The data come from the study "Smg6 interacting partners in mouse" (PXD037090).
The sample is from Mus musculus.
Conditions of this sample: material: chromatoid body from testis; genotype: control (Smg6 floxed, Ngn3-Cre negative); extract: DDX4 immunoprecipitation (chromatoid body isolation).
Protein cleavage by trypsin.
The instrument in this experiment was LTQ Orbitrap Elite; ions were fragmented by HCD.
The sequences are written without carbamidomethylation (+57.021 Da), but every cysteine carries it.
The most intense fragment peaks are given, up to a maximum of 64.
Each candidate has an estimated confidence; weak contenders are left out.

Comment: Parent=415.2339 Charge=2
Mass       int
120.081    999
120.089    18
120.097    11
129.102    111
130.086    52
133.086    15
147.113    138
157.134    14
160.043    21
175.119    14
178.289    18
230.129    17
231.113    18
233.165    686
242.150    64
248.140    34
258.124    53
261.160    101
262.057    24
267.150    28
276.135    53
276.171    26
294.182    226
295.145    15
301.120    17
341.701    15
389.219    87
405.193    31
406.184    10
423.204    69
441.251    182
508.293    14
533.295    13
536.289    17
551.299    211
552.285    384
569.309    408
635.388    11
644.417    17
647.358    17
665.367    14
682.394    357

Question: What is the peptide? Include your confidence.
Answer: GIAFFFK - 90%

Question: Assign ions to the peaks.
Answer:
ion	m/z
imm F	120.081
y1-H2O	129.102
y1-NH3	130.086
y1	147.113
b3	242.150
y2-H2O	276.171
y2	294.182
b4	389.219
y3	441.251
a5	508.293
b5	536.289

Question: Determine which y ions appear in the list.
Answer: y1, y2 and y3.

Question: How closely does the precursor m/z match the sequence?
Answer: A theoretical m/z of 415.2340 puts the error at -0.2 ppm.

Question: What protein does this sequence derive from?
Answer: Matrix metalloproteinase-20 (Mmp20, P57748), residues 356 to 362.